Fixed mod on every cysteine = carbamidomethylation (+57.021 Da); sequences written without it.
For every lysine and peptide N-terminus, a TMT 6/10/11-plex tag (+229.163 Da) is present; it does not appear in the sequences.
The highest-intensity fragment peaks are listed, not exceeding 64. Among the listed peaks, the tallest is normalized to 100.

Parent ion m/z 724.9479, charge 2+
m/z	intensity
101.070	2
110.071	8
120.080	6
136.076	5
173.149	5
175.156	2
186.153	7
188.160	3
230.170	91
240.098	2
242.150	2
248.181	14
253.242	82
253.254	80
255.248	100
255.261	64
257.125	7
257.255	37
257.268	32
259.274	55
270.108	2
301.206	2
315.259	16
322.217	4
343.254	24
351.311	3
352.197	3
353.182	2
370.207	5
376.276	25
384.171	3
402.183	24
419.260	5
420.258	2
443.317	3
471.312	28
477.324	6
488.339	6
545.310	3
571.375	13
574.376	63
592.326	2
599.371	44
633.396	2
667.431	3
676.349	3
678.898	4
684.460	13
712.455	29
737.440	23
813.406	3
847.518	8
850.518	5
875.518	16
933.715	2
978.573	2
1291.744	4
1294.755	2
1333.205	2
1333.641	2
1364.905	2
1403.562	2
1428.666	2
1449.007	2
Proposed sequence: LQQLYPTK 0.99
Monoisotopic mass: 1447.8804 Da
Mass error: +0.6 ppm
Backbone bonds with an ion: 7 of 7
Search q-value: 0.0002
Neutral mass: 1447.881 Da
Residues whose order the peaks leave open: none
Labelled peaks: {"intact tag": 230.170, "y3": 574.376, "b3": 599.371, "b4": 712.455, "b2": 471.312, "y1": 376.276, "b1": 343.254, "y4": 737.440, "a1": 315.259, "b5": 875.518, "a3": 571.375, "a4": 684.460, "a5": 847.518, "y2": 477.324, "imm(Y)": 136.076, "y5": 850.518, "internal QQL": 370.207, "y7-NH3 2+": 545.310, "a2": 443.317, "y6": 978.573, "imm(Q)": 101.070}

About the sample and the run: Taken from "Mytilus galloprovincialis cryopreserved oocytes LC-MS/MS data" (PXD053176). Sample from Mytilus galloprovincialis. Recorded for this sample: material: oocytes; multiplexed conditions: seawater control, DMSO 1.5 M, ethylene glycol 1.5 M, each cryoprotectant with flash freezing or monitored slow freezing; fraction: 7. The proteins were cleaved with trypsin. Instrument | LTQ Orbitrap Elite.